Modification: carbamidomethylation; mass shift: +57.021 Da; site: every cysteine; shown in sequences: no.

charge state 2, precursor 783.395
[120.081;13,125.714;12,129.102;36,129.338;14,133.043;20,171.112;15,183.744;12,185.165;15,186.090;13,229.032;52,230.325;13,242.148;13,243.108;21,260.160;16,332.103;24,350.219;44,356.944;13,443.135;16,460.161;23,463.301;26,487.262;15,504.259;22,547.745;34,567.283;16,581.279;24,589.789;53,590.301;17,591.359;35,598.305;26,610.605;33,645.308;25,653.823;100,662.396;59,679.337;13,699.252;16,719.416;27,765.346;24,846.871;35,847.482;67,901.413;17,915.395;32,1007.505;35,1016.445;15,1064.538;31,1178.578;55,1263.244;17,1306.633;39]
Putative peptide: IVHIQAGQCGNQIGA (0.50); IVHLQAGQCGNQIGA (0.50)
The sequence fits with Ile and with Leu.
Peak annotations for the first candidate:
260.160  y(3)
350.219  b(3)
463.301  b(4)
591.359  b(5)
662.396  b(6)
719.416  b(7)
847.482  b(8)
1007.505  b(9)
504.259  b(9)^2+
1064.538  b(10)
1178.578  b(11)
589.789  b(11)^2+
1306.633  b(12)
653.823  b(12)^2+
242.148  y(3)-H2O
581.279  b(11)-NH3^2+
645.308  b(12)-NH3^2+
185.165  a(2)
171.112  internal IG
243.108  internal NQ
332.103  internal CGN
460.161  internal QCGN
133.043  imm C(cam)

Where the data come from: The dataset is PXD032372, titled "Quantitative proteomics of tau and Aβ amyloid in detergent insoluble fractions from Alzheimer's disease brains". Source species: Homo sapiens. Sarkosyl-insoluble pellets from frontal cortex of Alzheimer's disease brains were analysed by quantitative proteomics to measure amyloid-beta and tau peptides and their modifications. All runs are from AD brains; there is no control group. The sample: material: frontal cortex; clinical group: Alzheimer's disease. Digested with Lys-N. Which instrument and fragmentation? Orbitrap Eclipse and HCD.